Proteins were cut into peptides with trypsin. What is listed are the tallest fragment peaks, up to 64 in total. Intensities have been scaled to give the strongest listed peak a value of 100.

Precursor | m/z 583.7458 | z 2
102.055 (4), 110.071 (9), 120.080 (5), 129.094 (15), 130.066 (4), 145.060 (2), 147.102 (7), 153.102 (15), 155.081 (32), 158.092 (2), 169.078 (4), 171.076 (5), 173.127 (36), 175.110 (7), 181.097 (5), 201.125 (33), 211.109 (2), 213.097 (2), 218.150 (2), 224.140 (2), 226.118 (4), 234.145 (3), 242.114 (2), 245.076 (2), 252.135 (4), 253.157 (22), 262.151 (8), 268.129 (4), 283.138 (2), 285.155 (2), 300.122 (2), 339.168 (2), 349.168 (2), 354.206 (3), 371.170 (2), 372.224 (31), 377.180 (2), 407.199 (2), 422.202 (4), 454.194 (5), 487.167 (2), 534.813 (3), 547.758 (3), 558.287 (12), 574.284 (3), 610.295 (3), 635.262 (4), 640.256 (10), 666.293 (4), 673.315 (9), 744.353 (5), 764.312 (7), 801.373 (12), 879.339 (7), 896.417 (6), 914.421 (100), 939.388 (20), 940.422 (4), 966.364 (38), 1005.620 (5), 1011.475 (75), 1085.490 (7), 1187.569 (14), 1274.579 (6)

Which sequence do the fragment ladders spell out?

Precursor at m/z 583.7458 and 2+, hence neutral mass 1165.477 Da.

y ions in order from the C-terminus, measured from water plus a proton (19.018):
y2 262.151: +243.133 = possibly D + K, or R + S
y3 377.180: +115.029 = D
y5 635.262: +258.082 = tentatively E + E
y6 764.312: +129.050 = E
y7 879.339: +115.027 = D
y8 966.364: +87.025 = S
Remaining mass between the last y ion and MH+: 200.12 = possibly L/I + S, or T + V

That gives [gap 200.12]SDE[gap 258.082]D[gap 243.133]; these steps do not settle the rest.

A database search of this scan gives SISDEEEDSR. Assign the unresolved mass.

The gap of 200.12 is SI, calculated 200.116.
The gap of 258.082 is EE, calculated 258.085.
The gap of 243.133 is SR, calculated 243.133.
Total: 1165.473 Da calculated, 1165.477 Da from the precursor.

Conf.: 99%
Peak identities: [(102.055, "imm. E"), (158.092, "y1-NH3"), (173.127, "a2"), (201.125, "b2"), (262.151, "y2"), (377.180, "y3"), (635.262, "y5"), (764.312, "y6"), (879.339, "y7"), (966.364, "y8")]